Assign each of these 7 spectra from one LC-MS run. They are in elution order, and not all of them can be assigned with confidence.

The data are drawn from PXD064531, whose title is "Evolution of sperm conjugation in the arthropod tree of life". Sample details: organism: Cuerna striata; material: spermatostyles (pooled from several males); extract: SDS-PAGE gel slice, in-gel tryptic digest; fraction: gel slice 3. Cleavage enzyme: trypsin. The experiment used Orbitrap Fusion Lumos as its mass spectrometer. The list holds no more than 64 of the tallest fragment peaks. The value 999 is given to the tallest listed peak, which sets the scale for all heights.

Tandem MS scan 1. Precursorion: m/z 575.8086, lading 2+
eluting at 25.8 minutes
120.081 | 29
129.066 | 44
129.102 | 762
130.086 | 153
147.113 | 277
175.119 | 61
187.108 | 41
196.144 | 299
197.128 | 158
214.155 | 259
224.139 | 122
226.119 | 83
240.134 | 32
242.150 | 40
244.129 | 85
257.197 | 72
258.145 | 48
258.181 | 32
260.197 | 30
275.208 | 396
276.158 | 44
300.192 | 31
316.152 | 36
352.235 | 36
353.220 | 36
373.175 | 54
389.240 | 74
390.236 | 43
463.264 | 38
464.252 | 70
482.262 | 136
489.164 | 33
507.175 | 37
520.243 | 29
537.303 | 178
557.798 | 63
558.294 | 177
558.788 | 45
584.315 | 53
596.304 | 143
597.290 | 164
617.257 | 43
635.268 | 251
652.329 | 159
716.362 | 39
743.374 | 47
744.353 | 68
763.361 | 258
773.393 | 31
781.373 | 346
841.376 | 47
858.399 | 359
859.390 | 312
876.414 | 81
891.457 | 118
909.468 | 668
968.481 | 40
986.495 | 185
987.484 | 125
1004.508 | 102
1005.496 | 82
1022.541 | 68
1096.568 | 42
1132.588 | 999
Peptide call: QIKEDFDKK, probability 99%
Monoisotopic mass: 1149.6030 Da
Precursor error: -0.3 ppm
Peak labels: 147.11 is y1, 275.21 is y2, 390.24 is y3, 537.30 is y4, 652.33 is y5, 781.37 is y6, 909.47 is y7, 242.15 is b2, 876.41 is b7, 1004.51 is b8, 129.10 is y1-H2O, 130.09 is y1-NH3, 257.20 is y2-H2O, 258.18 is y2-NH3, 763.36 is y6-H2O, 891.46 is y7-H2O, 224.14 is b2-H2O, 352.24 is b3-H2O, 353.22 is b3-NH3, 482.26 is b4-NH3, 596.30 is b5-H2O, 597.29 is b5-NH3, 743.37 is b6-H2O, 744.35 is b6-NH3, 858.40 is b7-H2O, 859.39 is b7-NH3, 986.50 is b8-H2O, 987.48 is b8-NH3, 214.16 is a2, 240.13 is KE-H2O internal, 244.13 is DK internal, 258.15 is KE internal, 507.18 is EDFD internal, 520.24 is KEDF internal, 120.08 is F immonium

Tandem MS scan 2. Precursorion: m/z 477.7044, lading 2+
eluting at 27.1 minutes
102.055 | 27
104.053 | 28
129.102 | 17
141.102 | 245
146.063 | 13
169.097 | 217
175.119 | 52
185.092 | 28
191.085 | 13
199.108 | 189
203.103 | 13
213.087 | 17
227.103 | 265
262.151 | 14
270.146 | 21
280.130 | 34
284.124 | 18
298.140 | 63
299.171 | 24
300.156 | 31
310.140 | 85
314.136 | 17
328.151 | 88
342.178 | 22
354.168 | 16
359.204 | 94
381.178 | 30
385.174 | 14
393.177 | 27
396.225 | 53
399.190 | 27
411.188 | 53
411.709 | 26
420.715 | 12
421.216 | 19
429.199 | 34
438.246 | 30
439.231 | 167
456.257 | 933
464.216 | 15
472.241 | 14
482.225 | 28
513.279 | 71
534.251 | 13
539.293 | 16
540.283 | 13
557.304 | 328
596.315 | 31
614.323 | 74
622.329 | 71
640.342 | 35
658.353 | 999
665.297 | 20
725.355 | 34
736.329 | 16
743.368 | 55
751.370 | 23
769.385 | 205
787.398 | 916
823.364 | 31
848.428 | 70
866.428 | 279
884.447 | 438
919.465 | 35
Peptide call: MSAMDNASK, probability 90%
Monoisotopic mass: 953.3947 Da
Precursor error: -0.4 ppm
Peak labels: 534.25 is y5, 665.30 is y6, 736.33 is y7, 823.36 is y8, 129.10 is y1-H2O, 191.09 is a2, 104.05 is M immonium
Further peaks fit a co-eluting peptide: APETTPPSR, charge 2, m/z 478.25; its peaks: 169.10 is b2, 175.12 is y1, 262.15 is y2, 298.14 is b3, 359.20 is y3, 399.19 is b4, 456.26 is y4, 557.30 is y5, 658.35 is y6, 787.40 is y7, 884.45 is y8

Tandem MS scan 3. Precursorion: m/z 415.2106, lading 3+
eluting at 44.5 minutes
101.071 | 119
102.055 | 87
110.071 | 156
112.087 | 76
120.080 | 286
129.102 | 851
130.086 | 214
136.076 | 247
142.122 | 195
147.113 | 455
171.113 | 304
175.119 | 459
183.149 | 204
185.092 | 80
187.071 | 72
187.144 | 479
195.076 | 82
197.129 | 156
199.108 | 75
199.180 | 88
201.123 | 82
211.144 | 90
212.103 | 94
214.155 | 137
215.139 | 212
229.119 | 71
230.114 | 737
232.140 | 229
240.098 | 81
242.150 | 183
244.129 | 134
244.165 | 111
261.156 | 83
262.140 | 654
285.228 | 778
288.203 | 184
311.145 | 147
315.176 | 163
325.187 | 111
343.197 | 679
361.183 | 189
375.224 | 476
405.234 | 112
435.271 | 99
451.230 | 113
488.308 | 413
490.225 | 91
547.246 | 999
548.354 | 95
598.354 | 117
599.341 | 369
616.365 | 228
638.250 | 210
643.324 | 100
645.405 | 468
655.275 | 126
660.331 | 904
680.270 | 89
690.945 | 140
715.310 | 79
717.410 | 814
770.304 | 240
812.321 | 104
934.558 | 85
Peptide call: KEDIDPEEIR, probability 60%
Peak labels: 175.12 is y1, 288.20 is y2, 102.06 is E immonium, 112.09 is R-NH3 immonium

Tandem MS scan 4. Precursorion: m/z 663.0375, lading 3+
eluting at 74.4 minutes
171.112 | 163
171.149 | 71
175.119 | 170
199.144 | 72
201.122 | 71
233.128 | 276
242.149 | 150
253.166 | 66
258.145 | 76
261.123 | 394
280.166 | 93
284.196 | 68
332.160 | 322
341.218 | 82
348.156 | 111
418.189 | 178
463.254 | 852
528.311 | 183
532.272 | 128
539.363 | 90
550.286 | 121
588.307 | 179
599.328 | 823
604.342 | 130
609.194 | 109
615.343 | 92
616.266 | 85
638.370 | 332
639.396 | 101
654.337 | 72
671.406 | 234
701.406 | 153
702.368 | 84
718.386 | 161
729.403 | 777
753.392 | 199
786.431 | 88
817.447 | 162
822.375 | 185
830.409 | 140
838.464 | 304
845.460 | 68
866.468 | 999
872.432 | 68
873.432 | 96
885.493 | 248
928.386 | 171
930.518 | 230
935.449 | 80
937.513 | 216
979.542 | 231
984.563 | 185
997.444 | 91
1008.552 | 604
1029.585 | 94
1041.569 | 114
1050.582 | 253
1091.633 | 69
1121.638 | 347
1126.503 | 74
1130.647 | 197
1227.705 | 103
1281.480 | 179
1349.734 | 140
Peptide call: IRPAGYAHLAAIDHLVNR, probability 90%
Monoisotopic mass: 1986.0912 Da
Precursor error: -0.2 ppm
Peak labels: 175.12 is y1, 638.37 is y5, 753.39 is y6, 937.51 is y8, 1008.55 is y9, 729.40 is b7, 866.47 is b8, 979.54 is b9, 1050.58 is b10, 1121.64 is b11, 1349.73 is b13, 253.17 is b2-NH3, 701.41 is a7, 838.46 is a8

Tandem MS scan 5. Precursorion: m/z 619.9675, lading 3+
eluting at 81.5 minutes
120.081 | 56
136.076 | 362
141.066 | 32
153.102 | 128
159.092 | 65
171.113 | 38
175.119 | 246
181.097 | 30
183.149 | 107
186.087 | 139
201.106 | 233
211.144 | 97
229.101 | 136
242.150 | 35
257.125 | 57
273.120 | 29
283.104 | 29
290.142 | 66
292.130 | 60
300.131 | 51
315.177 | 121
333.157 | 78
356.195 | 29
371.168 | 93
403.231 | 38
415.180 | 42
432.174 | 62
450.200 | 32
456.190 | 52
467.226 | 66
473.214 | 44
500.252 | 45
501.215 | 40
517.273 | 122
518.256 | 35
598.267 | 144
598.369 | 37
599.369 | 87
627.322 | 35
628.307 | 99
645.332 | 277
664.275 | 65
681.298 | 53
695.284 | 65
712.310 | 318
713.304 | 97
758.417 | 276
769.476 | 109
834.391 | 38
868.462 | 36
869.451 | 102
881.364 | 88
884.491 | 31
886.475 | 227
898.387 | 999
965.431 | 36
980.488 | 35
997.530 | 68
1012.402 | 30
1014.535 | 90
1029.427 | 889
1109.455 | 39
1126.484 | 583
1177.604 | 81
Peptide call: NANAFYYQQLQNLDR, probability 99%
Monoisotopic mass: 1856.8806 Da
Precursor error: +0.1 ppm
Peak labels: 175.12 is y1, 403.23 is y3, 517.27 is y4, 645.33 is y5, 758.42 is y6, 886.48 is y7, 1014.54 is y8, 1177.60 is y9, 186.09 is b2, 300.13 is b3, 371.17 is b4, 681.30 is b6, 273.12 is y2-NH3, 500.25 is y4-NH3, 627.32 is y5-H2O, 628.31 is y5-NH3, 868.46 is y7-H2O, 869.45 is y7-NH3, 283.10 is b3-NH3, 501.22 is b5-NH3, 664.28 is b6-NH3, 257.13 is ANA internal, 333.16 is NAF internal, 356.20 is LQN internal, 120.08 is F immonium, 136.08 is Y immonium

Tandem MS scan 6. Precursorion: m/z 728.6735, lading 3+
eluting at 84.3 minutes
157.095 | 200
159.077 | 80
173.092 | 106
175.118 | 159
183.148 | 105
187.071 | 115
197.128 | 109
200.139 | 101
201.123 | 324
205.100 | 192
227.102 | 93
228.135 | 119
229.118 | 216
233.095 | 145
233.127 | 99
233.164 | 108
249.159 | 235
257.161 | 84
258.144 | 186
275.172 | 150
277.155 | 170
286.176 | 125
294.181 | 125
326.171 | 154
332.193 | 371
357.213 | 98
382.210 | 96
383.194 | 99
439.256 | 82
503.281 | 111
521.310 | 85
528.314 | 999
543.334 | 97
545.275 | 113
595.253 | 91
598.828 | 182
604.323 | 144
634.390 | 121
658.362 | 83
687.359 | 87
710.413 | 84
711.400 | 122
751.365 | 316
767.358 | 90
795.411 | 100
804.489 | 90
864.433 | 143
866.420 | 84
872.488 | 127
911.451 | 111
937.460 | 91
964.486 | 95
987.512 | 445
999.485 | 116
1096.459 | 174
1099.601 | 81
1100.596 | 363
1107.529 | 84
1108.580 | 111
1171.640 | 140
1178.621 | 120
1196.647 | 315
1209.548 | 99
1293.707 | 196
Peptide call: DAITM[Oxidation]ETLDADQIM[Oxidation]TDIQK, probability 90%
Monoisotopic mass: 2182.9974 Da
Precursor error: +0.6 ppm
Peak labels: 275.17 is y2, 503.28 is y4, 604.32 is y5, 751.37 is y6, 864.43 is y7, 1107.53 is y9, 999.49 is y17 2+, 187.07 is b2, 257.16 is y2-H2O, 258.14 is y2-NH3, 545.28 is y9-H2O 2+, 383.19 is b4-H2O, 159.08 is a2

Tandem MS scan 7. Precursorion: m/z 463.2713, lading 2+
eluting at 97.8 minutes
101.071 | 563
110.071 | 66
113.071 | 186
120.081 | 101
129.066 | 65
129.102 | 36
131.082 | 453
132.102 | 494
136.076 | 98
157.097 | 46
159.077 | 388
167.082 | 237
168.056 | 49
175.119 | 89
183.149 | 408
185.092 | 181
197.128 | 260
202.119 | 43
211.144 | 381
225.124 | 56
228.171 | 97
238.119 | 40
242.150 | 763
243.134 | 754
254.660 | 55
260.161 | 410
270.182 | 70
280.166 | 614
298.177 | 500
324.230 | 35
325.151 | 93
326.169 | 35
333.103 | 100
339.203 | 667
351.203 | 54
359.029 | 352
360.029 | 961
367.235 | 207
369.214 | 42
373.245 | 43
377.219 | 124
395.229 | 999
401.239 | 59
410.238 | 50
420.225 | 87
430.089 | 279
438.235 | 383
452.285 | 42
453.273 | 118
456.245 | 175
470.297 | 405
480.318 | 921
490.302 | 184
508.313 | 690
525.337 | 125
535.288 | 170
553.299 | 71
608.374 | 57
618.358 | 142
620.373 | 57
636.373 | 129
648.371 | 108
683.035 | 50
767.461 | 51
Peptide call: GTPSLPIQL, probability 99%
Monoisotopic mass: 924.5280 Da
Precursor error: +0.0 ppm
Peak labels: 132.10 is y1, 260.16 is y2, 373.25 is y3, 470.30 is y4, 767.46 is y7, 159.08 is b2, 456.25 is b5, 553.30 is b6, 242.15 is y2-H2O, 243.13 is y2-NH3, 452.29 is y4-H2O, 453.27 is y4-NH3, 238.12 is b3-H2O, 325.15 is b4-H2O, 438.24 is b5-H2O, 535.29 is b6-H2O, 648.37 is b7-H2O, 131.08 is a2, 280.17 is PSL-H2O internal, 298.18 is PSL internal, 324.23 is LPI internal, 339.20 is PIQ internal, 395.23 is PSLP internal, 508.31 is PSLPI internal, 636.37 is PSLPIQ internal, 101.07 is Q immonium